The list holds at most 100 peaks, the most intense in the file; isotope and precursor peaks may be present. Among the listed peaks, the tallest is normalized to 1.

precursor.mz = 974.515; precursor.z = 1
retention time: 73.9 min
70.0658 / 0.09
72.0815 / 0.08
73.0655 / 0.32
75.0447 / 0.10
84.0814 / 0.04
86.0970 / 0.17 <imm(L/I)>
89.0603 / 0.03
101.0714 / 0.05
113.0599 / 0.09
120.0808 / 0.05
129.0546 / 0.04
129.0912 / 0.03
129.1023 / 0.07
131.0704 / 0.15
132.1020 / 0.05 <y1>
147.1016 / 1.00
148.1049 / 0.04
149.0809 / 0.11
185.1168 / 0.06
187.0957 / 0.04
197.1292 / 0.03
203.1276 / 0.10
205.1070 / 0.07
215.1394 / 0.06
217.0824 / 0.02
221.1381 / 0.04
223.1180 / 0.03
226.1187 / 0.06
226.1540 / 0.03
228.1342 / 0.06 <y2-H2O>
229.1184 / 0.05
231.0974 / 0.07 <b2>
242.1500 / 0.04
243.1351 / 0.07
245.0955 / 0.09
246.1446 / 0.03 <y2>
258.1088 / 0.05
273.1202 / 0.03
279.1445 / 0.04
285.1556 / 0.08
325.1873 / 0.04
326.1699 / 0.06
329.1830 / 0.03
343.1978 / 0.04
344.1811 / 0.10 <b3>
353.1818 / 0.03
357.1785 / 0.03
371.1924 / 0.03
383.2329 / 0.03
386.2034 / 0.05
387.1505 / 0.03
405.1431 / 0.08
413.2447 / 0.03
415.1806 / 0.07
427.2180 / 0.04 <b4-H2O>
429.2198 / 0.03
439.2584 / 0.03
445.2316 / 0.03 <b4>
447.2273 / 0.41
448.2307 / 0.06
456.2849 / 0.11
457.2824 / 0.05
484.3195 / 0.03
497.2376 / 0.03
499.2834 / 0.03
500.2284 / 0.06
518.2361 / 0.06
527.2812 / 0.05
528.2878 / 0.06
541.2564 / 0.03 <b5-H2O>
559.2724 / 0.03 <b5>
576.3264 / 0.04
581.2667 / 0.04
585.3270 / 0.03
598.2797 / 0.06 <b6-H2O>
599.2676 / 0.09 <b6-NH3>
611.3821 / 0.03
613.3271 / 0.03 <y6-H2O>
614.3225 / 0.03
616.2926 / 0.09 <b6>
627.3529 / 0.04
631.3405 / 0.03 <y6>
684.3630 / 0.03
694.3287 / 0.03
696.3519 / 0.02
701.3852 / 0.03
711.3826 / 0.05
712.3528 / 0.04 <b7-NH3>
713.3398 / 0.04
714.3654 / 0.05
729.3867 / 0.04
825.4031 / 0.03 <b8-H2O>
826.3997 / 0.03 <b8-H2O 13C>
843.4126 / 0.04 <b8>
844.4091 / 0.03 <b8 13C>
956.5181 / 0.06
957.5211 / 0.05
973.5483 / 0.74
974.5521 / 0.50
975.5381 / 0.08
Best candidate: TEITNGINL - 99%
PTMs: none | Chemical formula: C41H71N11O16 | Calculated monoisotopic mass: 973.5080 Da | Cleavages seen: 7 of 8 | Protein match: DNA topoisomerase 2-binding protein 1 (TOPBP1, Q92547) | Location: 750-758 | Taxon: Homo sapiens | Observed mass: 973.508 Da | Residues the ladder does not order: T1-E2

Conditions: Material from Homo sapiens was analysed. The study asks how the aminopeptidase ERAP2 shapes the peptide repertoire presented by HLA-B*40:02, an MHC class I allele linked to ankylosing spondylitis. HLA-B*40:02-bound peptides from wild-type and CRISPR ERAP2-knockout C1R-B*40:02 transfectant cells were compared by label-free quantitative LC-MS/MS, with three independent preparations per cell line. Conditions of this sample: strain: HMy2.C1R transfected with HLA-B*40:02; material: B lymphoblastoid cells; extract: HLA class I-bound peptides (W6/32 immunoaffinity, acid elution). No protease was used to prepare these peptides. Fragment spectra were generated by HCD and measured on Q Exactive.